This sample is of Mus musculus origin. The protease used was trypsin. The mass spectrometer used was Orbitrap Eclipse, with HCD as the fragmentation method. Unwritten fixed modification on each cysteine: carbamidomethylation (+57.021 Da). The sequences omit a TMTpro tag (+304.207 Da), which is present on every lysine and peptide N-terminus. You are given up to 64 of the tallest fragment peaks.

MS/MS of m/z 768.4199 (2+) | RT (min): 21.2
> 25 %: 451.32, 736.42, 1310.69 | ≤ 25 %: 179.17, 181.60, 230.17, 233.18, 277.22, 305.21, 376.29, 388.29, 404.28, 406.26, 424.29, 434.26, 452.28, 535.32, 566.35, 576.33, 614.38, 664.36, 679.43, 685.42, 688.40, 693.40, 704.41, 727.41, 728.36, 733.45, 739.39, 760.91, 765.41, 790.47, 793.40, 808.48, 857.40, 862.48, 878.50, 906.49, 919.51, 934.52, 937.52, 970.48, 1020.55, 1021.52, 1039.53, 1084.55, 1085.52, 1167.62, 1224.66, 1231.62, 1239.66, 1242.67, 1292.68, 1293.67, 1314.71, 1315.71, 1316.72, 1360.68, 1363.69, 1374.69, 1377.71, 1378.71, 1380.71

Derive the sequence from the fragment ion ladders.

At charge 2+, a precursor m/z of 768.4199 gives a neutral mass of 1534.825 Da.

y ladder (C-terminus first), start = water + proton (19.018):
y1 451.32: +432.30 = K(+304.21)
y2 566.35: +115.03 = D
y3 679.43: +113.08 = L/I
y4 808.48: +129.05 = E
y5 937.52: +129.04 = E
y6 1084.55: +147.03 = M(+15.99)
Subtracting the last y ion from MH+: 451.28 = F with the terminal +304.21

For the b series, read from the N-terminus and start from a proton (1.007):
b1 452.28: +451.27 = F with the terminal +304.21
b3 728.36: +276.08 = tentatively E + M(+15.99), order unknown
b4 857.40: +129.04 = E
b5 970.48: +113.08 = L/I
b6 1085.52: +115.04 = D
Between the last b ion and the whole peptide (MH+ - H2O): 432.30 = K(+304.21)

The matched sequence, FM[Oxidation]EEIDK, has a theoretical mass of 1534.820 Da. The mass differences alone cannot distinguish L from I.

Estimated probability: 99%
Assignments:
cleaved tag	305.21
a1	424.29
y1	451.32
b1	452.28
b2-CH4SO	535.32
y2	566.35
b3-CH4SO	664.36
y3	679.43
b3	728.36
precursor-CH4SO 2+	736.42
y4-H2O	790.47
b4-CH4SO	793.40
y4	808.48
b4	857.40
b5-CH4SO	906.49
y5-H2O	919.51
y5	937.52
b5	970.48
y6-CH4SO	1020.55
b6-CH4SO	1021.52
y6	1084.55
b6	1085.52